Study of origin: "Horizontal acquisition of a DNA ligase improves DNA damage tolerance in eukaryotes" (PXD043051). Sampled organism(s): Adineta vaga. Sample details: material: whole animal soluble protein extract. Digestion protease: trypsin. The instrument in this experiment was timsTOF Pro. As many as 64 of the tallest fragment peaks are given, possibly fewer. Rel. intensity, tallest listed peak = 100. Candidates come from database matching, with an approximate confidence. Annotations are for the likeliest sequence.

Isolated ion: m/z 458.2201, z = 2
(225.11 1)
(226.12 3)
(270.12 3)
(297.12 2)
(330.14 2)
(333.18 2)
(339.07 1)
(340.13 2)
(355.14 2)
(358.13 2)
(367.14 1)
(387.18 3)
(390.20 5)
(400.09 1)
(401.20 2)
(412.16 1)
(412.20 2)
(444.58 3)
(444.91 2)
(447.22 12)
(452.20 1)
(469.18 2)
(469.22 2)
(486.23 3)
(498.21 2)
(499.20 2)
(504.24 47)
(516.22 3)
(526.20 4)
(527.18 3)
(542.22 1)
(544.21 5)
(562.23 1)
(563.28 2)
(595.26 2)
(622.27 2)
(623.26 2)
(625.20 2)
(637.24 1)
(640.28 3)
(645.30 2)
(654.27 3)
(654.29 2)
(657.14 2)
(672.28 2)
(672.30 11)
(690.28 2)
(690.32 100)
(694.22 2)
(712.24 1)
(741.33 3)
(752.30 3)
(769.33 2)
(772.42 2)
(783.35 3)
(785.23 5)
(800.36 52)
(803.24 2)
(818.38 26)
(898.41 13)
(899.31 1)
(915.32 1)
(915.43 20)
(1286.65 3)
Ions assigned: 226.12 (b2), 333.18 (y3), 390.20 (y4), 412.20 (b3), 447.22 (y5), 452.20 (b4-17), 469.22 (b4), 486.23 (y6-18), 504.24 (y6), 622.27 (b7-18), 623.26 (b7-17), 640.28 (b7), 672.30 (y7-18), 690.32 (y7), 741.33 (a8), 752.30 (b8-17), 769.33 (b8), 818.38 (y8), 915.43 (prec)
Suggested sequence: PQWGGGGEK
Assignment confidence: very high
Other possibilities: none
Formula: C40H58N12O13
Theoretical neutral mass: 914.4246 Da
Precursor error: +1.1 ppm
Explained intensity: 61%
Bonds covered: 8 of 8
Stretches of unproven order: none